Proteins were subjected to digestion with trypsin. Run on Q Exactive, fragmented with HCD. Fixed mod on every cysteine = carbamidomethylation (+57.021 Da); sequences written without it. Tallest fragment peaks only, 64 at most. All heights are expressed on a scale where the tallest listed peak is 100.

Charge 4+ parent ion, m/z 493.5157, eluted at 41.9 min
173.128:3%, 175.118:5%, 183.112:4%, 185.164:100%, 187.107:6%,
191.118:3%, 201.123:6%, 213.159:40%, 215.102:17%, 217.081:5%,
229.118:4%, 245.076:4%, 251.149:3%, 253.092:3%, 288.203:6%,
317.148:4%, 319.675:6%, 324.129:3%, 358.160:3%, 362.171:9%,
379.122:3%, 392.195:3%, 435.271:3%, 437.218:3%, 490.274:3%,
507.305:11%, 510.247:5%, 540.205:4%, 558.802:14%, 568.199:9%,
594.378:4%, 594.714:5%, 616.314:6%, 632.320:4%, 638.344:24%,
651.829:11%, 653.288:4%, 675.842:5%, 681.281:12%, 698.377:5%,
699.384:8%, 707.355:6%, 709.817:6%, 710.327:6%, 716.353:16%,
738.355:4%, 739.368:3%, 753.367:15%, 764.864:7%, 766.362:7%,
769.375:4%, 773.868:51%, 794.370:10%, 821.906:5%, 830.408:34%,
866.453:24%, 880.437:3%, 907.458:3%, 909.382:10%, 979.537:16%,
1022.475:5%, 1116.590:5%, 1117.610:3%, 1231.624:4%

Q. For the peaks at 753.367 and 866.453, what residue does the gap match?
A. Gap: 113.086 | Match: leucine or isoleucine (L/I) | Residue mass: 113.084

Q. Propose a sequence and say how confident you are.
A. {"VLVLDEADHLLDMGFRK": "99%"}

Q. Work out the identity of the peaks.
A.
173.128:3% ?, 175.118:5% ?, 183.112:4% ?, 185.164:100% a2, 187.107:6% ?,
191.118:3% ?, 201.123:6% internal LD-CO, 213.159:40% b2, 215.102:17% ?, 217.081:5% internal DE-CO,
229.118:4% internal LD, 245.076:4% internal DE, 251.149:3% internal HL, 253.092:3% internal DH, 288.203:6% ?,
317.148:4% ?, 319.675:6% y5 2+, 324.129:3% internal ADH, 358.160:3% internal LDE, 362.171:9% ?,
379.122:3% ?, 392.195:3% ?, 435.271:3% ?, 437.218:3% ?, 490.274:3% y8 2+,
507.305:11% y4, 510.247:5% ?, 540.205:4% ?, 558.802:14% y9 2+, 568.199:9% ?,
594.378:4% ?, 594.714:5% ?, 616.314:6% y10 2+, 632.320:4% ?, 638.344:24% y5,
651.829:11% y11 2+, 653.288:4% ?, 675.842:5% ?, 681.281:12% ?, 698.377:5% ?,
699.384:8% ?, 707.355:6% y12-H2O 2+, 709.817:6% ?, 710.327:6% ?, 716.353:16% y12 2+,
738.355:4% ?, 739.368:3% ?, 753.367:15% y6, 764.864:7% y13-H2O 2+, 766.362:7% ?,
769.375:4% ?, 773.868:51% y13 2+, 794.370:10% ?, 821.906:5% ?, 830.408:34% y14 2+,
866.453:24% y7, 880.437:3% ?, 907.458:3% ?, 909.382:10% ?, 979.537:16% y8,
1022.475:5% ?, 1116.590:5% y9, 1117.610:3% ?, 1231.624:4% y10

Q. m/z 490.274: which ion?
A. Ion: y8 2+. m/z: 490.274. Corresponds to the last 8 residues (LLDMGFRK), charge 2+.